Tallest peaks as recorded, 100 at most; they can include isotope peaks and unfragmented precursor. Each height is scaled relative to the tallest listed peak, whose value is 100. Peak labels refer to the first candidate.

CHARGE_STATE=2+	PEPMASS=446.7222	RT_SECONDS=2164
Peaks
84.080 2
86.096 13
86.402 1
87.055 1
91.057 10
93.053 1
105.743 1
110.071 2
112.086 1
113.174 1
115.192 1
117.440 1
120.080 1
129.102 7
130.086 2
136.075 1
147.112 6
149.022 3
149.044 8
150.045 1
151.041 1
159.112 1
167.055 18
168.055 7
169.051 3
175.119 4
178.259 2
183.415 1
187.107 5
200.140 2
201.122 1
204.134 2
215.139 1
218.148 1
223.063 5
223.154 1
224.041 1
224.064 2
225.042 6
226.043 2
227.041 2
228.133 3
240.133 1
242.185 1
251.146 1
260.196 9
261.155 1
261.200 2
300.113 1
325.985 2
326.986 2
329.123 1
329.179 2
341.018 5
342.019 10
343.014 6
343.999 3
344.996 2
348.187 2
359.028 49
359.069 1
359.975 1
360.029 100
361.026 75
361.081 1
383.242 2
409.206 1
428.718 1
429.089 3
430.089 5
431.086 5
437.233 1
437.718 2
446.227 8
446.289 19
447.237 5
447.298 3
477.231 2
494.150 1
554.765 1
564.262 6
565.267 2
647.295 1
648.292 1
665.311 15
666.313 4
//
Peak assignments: y(1) at 147.112; y(2) at 261.155; y(3) at 348.187; y(4) at 477.231; y(5) at 564.262; y(6) at 665.311; b(3) at 228.133; b(4) at 329.179; y(1)-H2O at 129.102; y(1)-NH3 at 130.086; y(6)-H2O at 647.295; y(8)-H2O 2+ at 409.206; a(2) at 87.055; a(3) at 200.140; precursor-H2O 2+ at 437.718; K-NH3 immonium at 84.080; L/I immonium at 86.096; y(5) iso1 at 565.267; y(6) iso1 at 666.313
First choice: GGITSESNK (confidence 0.90)
Molecular formula: C35H61N11O16
Calculated monoisotopic mass: 891.4298 Da
Precursor mass error: +0.1 ppm
Matched intensity: 15%
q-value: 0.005
Order not shown by the fragments: G1-I3

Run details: Recorded for this sample: organism: Saccharomyces cerevisiae. Digestion: trypsin. Fragmentation used: HCD.